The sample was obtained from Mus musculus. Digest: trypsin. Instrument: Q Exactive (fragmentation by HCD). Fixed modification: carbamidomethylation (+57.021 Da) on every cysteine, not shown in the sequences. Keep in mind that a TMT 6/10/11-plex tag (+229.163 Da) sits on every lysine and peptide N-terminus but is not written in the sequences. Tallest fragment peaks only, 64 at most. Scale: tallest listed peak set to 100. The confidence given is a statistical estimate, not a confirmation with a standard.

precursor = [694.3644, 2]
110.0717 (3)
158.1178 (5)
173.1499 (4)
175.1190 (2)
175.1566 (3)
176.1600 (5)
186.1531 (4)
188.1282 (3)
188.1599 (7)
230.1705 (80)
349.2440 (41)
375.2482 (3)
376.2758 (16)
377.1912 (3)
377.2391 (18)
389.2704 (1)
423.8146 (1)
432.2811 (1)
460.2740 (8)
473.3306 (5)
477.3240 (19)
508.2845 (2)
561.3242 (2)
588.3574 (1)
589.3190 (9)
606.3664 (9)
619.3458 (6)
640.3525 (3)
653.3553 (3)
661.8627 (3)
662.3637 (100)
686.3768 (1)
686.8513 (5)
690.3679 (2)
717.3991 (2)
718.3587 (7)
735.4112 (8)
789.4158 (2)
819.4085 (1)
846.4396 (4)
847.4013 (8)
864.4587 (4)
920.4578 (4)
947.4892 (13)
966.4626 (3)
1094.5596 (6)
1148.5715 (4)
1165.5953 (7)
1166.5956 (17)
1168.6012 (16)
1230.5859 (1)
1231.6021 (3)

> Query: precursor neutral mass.
Result 1386.714 Da; calc: (m/z − 1.00728) × 2.

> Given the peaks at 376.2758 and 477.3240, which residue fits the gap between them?
The two peaks differ by 101.0482; this matches threonine (T), residue mass 101.0477.

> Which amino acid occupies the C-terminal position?
The residue is lysine (K).

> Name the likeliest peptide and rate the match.
FM(+15.99)EEETK
Probability: 0.99
Could also be: none found

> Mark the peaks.
376.2758 -> y1, 477.3240 -> y2, 606.3664 -> y3, 735.4112 -> y4, 864.4587 -> y5, 377.2391 -> b1, 588.3574 -> y3-18, 717.3991 -> y4-18, 846.4396 -> y5-18, 947.4892 -> y6-64, 460.2740 -> b2-64, 589.3190 -> b3-64, 718.3587 -> b4-64, 847.4013 -> b5-64, 349.2440 -> a1, 662.3637 -> prec-64^2, 230.1705 -> intact tag

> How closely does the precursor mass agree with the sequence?
Expected m/z 694.3626; deviation +2.6 ppm.

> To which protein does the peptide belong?
Filamin-A-interacting protein 1 (Filip1, Q9CS72), residues 755 to 761.

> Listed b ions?
b1.

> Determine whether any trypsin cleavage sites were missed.
No site was missed.